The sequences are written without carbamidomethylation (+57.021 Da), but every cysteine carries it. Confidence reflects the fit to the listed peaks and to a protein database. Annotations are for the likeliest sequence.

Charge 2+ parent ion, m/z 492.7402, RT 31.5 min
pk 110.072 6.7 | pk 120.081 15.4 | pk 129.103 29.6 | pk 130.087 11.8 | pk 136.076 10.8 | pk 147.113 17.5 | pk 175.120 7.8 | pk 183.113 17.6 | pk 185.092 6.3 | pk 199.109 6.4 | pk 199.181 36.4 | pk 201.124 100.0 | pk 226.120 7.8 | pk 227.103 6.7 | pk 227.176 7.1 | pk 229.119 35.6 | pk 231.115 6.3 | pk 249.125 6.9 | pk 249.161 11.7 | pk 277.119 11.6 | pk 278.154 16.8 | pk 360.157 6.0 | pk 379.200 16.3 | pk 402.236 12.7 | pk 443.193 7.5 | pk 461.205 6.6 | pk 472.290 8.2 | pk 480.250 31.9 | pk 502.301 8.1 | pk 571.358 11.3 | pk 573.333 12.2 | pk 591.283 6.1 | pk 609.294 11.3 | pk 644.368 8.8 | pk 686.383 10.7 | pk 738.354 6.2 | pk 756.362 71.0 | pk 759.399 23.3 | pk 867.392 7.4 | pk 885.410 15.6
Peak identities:
m/z 147.11: y1
m/z 278.15: y2
m/z 379.20: y3
m/z 480.25: y4
m/z 609.29: y5
m/z 756.36: y6
m/z 885.41: y7
m/z 229.12: b2
m/z 129.10: y1-H2O
m/z 130.09: y1-NH3
m/z 591.28: y5-H2O
m/z 738.35: y6-H2O
m/z 867.39: y7-H2O
m/z 201.12: a2
m/z 249.13: EF-CO internal
m/z 277.12: EF internal
m/z 120.08: immonium F
Rank 1: VEFETTMK (very high, 99%)
PTMs: none
Molecular formula: C43H69N9O15S
Error: +2.5 ppm
Share of listed intensity explained: 62%
Protein: Ubiquitin carboxyl-terminal hydrolase 14 (USP14, P54578)
Residues: 249-256
Species: Homo sapiens
Order not shown by the fragments: none

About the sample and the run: The biological material was derived from Homo sapiens. Acquired with HCD fragmentation.